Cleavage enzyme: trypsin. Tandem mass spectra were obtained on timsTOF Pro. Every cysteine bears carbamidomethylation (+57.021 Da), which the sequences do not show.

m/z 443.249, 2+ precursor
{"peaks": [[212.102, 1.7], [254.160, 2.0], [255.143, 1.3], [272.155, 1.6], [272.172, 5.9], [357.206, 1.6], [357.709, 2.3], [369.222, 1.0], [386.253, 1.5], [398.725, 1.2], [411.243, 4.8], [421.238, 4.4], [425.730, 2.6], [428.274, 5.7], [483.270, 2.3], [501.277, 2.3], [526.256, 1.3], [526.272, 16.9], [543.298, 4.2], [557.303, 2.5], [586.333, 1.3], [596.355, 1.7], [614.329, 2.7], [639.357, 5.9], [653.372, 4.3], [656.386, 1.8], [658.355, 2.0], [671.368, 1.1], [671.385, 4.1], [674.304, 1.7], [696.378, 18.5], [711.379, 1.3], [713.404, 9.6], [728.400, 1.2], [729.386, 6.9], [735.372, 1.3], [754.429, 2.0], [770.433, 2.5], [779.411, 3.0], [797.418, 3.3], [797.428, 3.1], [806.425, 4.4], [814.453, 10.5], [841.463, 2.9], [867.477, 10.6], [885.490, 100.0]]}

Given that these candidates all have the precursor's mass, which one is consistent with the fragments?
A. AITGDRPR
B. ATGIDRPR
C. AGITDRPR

It is B, ATGIDRPR.

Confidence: 99%
Assignments: 272.17 [y2] | 428.27 [y3] | 543.30 [y4] | 272.16 [y4^2] | 656.39 [y5] | 713.40 [y6] | 357.21 [y6^2] | 814.45 [y7] | 614.33 [b6] | 711.38 [b7] | 254.16 [y2-H2O] | 255.14 [y2-NH3] | 411.24 [y3-NH3] | 526.27 [y4-NH3] | 639.36 [y5-NH3] | 696.38 [y6-NH3] | 797.43 [y7-NH3] | 398.73 [y7-H2O^2] | 212.10 [b3-H2O] | 586.33 [a6] | 885.49 [precursor]